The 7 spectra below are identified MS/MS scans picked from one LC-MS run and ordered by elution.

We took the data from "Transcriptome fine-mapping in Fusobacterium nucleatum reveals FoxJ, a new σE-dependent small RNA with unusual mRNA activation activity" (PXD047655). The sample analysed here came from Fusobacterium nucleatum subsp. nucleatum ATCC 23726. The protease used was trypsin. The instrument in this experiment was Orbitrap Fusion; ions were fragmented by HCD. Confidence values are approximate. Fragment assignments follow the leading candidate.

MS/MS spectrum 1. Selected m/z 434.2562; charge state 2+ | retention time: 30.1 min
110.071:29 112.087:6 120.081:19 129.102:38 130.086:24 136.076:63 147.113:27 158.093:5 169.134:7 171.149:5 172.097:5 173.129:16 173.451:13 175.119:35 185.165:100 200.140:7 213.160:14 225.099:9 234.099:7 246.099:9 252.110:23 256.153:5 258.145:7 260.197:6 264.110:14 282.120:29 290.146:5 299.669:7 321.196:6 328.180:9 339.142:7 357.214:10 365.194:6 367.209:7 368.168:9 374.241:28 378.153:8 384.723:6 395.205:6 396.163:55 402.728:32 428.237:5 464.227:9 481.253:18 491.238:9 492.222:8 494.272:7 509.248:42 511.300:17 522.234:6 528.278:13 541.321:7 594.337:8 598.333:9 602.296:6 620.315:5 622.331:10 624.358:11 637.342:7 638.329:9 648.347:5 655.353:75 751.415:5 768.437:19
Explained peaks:
147.113	y1
260.197	y2
374.241	y3
511.300	y4
256.153	y4^2
598.333	y5
299.669	y5^2
655.353	y6
328.180	y6^2
768.437	y7
384.723	y7^2
213.160	b2
357.214	b4
494.272	b5
129.102	y1-H2O
130.086	y1-NH3
637.342	y6-H2O
638.329	y6-NH3
751.415	y7-NH3
185.165	a2
258.145	internal LGS
264.110	internal GSH-H2O
282.120	internal GSH
339.142	internal SHN
365.194	internal HNL
395.205	internal LGSH
396.163	internal GSHN
110.071	immonium H
Assignment: VLGSHNLK
Estimated confidence: 99%
Bonds covered: 7 of 7

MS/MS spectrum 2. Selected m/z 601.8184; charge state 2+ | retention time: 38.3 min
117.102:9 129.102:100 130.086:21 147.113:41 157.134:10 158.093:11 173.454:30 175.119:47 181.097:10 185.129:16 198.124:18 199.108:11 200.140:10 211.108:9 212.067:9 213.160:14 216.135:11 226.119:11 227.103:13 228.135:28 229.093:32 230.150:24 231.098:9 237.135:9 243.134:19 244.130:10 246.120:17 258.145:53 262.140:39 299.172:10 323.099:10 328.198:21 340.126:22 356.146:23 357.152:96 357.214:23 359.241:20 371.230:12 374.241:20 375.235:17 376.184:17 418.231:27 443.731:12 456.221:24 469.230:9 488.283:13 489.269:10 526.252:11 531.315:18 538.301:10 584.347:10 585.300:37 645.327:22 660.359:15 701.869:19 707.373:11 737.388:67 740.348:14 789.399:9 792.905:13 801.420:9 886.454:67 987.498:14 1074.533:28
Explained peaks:
147.113	y1
262.140	y2
418.231	y4
531.315	y5
660.359	y6
789.399	y7
886.454	y8
443.731	y8^2
987.498	y9
1074.533	y10
216.135	b2
129.102	y1-H2O
130.086	y1-NH3
244.130	y2-H2O
198.124	b2-H2O
199.108	b2-NH3
299.172	b3-H2O
526.252	b5-NH3
356.146	internal PEE
469.230	internal PEEL
Assignment: KSTPEELGVDK
Estimated confidence: 99%
Bonds covered: 9 of 10

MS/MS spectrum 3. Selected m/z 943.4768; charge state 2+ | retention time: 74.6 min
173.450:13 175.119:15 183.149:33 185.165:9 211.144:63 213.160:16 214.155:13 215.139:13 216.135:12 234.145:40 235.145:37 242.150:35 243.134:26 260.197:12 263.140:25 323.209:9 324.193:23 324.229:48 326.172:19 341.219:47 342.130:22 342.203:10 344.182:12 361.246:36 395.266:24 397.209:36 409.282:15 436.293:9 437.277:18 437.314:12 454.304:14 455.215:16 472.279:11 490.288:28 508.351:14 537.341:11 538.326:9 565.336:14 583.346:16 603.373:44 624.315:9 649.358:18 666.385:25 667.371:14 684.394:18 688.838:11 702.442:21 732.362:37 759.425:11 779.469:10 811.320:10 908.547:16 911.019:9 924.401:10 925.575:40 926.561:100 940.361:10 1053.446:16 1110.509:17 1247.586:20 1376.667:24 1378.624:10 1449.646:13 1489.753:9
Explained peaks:
234.145	y2
397.209	y3
1110.509	y9
1449.646	y12
211.144	b2
324.229	b3
437.314	b4
508.351	b5
624.315	b11^2
1376.667	b12
688.838	b12^2
1489.753	b13
216.135	y2-H2O
183.149	a2
395.266	internal PIIA
Assignment: LPIIAMHNQNDEIYSK
Estimated confidence: 99%
Bonds covered: 9 of 15

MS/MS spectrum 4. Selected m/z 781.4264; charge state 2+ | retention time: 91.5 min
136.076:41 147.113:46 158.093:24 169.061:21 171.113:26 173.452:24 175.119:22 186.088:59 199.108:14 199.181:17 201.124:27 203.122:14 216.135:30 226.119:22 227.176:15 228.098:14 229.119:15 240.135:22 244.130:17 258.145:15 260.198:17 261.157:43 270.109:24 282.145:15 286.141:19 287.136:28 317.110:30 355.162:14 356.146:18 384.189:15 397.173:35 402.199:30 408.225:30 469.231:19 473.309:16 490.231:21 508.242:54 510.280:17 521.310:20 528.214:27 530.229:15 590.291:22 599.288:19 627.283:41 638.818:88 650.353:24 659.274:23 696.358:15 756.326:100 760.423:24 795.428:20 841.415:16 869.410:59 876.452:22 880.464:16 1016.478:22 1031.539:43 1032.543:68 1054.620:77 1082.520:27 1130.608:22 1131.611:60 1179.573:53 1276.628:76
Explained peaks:
147.113	y1
260.198	y2
473.309	y4
1054.620	y9
508.242	b4
490.231	b4-H2O
136.076	immonium Y
Assignment: YSKEPEELLNVLK
Estimated confidence: 90%
Bonds covered: 4 of 12
Likely interfering peptide: NATPPSDMVEIFNK (2+), giving b2 186.088, y2 261.157, b3 287.136, b4 384.189, y3 408.225, y4 521.310, y5 650.353, y7 880.464, y9 1082.520, y10 1179.573, y11 1276.628

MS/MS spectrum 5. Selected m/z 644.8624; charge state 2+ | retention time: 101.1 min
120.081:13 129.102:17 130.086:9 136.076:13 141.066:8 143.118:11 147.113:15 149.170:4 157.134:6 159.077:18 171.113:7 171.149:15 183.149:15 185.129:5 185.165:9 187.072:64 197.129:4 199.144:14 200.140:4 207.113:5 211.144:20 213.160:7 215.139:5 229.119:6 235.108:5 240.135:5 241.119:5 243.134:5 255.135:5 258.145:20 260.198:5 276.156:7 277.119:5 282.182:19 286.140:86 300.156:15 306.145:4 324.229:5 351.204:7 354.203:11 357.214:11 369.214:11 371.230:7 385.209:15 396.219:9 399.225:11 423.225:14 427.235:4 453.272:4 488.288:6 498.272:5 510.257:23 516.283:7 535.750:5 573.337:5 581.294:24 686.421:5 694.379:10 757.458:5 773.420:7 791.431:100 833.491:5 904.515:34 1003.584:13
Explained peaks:
147.113	y1
276.156	y2
423.225	y3
510.257	y4
581.294	y5
694.379	y6
791.431	y7
396.219	y7^2
904.515	y8
1003.584	y9
187.072	b2
286.140	b3
385.209	b4
129.102	y1-H2O
130.086	y1-NH3
773.420	y7-H2O
159.077	a2
258.145	a3
357.214	a4
157.134	internal LA-CO
171.149	internal VV-CO
183.149	internal LP-CO
185.129	internal LA
185.165	internal VL-CO
199.144	internal VV
207.113	internal SF-CO
211.144	internal LP
213.160	internal VL
229.119	internal EV
235.108	internal SF
277.119	internal FE
282.182	internal PLA
306.145	internal ASF
324.229	internal LPL
369.214	internal PLAS
516.283	internal PLASF
120.081	immonium F
Assignment: GEVVLPLASFEK
Estimated confidence: 99%
Bonds covered: 10 of 11

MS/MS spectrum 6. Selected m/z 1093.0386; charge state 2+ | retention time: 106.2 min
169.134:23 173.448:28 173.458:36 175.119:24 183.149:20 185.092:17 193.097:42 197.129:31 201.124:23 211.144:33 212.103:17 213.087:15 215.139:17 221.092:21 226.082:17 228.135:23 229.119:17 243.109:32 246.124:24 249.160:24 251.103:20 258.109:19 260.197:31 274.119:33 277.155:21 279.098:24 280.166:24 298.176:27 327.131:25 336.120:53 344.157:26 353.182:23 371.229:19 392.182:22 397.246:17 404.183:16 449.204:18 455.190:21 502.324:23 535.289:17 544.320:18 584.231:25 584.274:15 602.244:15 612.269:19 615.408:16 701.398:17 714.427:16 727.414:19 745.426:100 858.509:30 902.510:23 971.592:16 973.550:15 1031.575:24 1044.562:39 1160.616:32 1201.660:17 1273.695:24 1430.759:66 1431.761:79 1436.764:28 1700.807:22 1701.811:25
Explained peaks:
260.197	y2
502.324	y4
615.408	y5
1031.575	y9
1160.616	y10
1273.695	y11
1436.764	y12
602.244	b5
371.229	y3-H2O
213.087	b2-H2O
327.131	b3-H2O
455.190	b4-H2O
584.231	b5-H2O
Assignment: ETNQEFYIENSTNLLELK
Estimated confidence: 90%
Bonds covered: 8 of 17

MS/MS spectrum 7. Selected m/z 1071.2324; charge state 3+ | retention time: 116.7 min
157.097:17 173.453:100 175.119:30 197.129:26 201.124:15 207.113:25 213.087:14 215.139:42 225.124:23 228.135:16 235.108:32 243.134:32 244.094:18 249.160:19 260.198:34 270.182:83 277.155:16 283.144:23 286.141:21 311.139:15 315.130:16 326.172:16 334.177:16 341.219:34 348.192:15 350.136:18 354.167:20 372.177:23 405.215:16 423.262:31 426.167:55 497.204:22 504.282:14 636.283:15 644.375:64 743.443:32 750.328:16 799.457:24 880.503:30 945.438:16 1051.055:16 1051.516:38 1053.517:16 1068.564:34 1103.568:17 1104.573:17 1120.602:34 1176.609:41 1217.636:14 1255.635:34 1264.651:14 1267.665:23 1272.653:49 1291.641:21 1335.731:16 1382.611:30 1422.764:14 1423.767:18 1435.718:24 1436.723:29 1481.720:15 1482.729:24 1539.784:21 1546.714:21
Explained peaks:
260.198	y2
423.262	y3
1255.635	y11
1539.784	y14
157.097	b2
270.182	b3
341.219	b4
504.282	b5
1335.731	b12
1422.764	b13
348.192	internal LAY
1423.767	b13 13C
Assignment: GVLAYLENSKFISHLGNLGATQNTM[+15.9949]LYLK
Estimated confidence: 90%
Bonds covered: 10 of 28
Likely interfering peptide: NGEGPSWGSSLFEDNAEYGFGMHVGVEALR (3+), giving y1 175.119, y6 644.375, y7 743.443, y8 880.503, y10 1068.564, y12 1272.653, y13 1435.718